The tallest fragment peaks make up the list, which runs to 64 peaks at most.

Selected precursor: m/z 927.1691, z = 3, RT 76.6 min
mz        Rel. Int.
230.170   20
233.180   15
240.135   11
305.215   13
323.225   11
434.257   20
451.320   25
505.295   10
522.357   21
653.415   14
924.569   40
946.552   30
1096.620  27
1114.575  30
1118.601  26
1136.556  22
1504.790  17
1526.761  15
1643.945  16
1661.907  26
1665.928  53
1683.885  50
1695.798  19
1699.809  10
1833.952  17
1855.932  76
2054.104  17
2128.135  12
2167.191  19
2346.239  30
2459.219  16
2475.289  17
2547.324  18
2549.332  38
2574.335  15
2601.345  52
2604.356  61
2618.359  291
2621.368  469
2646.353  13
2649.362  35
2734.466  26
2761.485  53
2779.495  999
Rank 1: (tmtpro)-EAFSLFDK(tmtpro)DGDGTITTK(tmtpro) with a sodium ion in place of a proton (+21.982 Da) (unlocalised) - 40%
Annotation:
y1	451.320
y3	653.415
y6	924.569
y8	1118.601
y10	1665.928
y14	2128.135
y16	2346.239
b1	434.257
b2	505.295
b7	1114.575
b9	1661.907
b11	1855.932
precursor	2779.495
tag ion	305.215

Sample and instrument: Sample source (organism): Rattus norvegicus. The sample: material: hippocampus; time: aged (70 weeks old at start); tmt mix: ethanol gavage and water gavage rats; fraction: 7. Proteins were proteolysed with trypsin. Instrument for these spectra: Q Exactive HF.